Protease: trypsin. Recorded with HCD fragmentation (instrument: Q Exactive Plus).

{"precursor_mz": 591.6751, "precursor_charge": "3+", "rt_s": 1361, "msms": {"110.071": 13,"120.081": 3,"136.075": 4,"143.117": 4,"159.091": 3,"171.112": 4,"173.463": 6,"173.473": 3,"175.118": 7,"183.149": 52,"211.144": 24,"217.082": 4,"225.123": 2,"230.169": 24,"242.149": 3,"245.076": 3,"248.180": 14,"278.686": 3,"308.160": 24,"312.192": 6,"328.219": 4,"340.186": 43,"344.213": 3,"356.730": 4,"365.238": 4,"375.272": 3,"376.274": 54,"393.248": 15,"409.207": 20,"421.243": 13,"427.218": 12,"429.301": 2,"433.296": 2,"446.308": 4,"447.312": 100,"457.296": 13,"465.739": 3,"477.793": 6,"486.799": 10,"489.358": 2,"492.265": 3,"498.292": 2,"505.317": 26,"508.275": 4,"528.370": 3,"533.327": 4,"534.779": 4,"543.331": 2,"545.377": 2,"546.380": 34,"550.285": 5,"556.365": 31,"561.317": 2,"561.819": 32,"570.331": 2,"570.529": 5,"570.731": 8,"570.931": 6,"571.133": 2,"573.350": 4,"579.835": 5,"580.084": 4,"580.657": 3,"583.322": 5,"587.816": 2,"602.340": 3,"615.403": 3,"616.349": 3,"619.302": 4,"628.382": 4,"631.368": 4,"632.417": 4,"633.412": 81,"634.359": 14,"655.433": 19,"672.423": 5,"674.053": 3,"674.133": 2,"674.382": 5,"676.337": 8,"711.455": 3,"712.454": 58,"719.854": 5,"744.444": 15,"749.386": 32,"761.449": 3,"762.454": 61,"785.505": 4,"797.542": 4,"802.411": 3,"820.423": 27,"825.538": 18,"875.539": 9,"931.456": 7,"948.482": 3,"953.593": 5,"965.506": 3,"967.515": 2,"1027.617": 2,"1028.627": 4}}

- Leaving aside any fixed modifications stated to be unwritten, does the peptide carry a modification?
  Yes, it bears a TMT 6/10/11-plex tag on the N-terminus, deamidation on N9 and a TMT 6/10/11-plex tag on K12.

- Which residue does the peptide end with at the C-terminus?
  It is lysine (K).

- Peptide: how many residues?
  12 residues long.

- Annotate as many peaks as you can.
  y1 at 376.27, y2 at 505.32, y3 at 634.36, y4 at 749.39, y5 at 820.42, y6 at 948.48, b1 at 344.21, b2 at 457.30, b3 at 556.37, b4 at 655.43, b5 at 712.45, b6 at 825.54, b7 at 953.59, y3-18 at 616.35, y5-18 at 802.41, y6-17 at 931.46, y6-18^2+ at 465.74, a2 at 429.30, a3 at 528.37, a6 at 797.54, cleaved tag at 230.17

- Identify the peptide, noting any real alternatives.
  1. (+229.16)-NLVVGLQAN(+0.98)EEK(+229.16) (prob. 99%)

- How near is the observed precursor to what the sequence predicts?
  Error -2.9 ppm vs. calculated m/z 591.6768.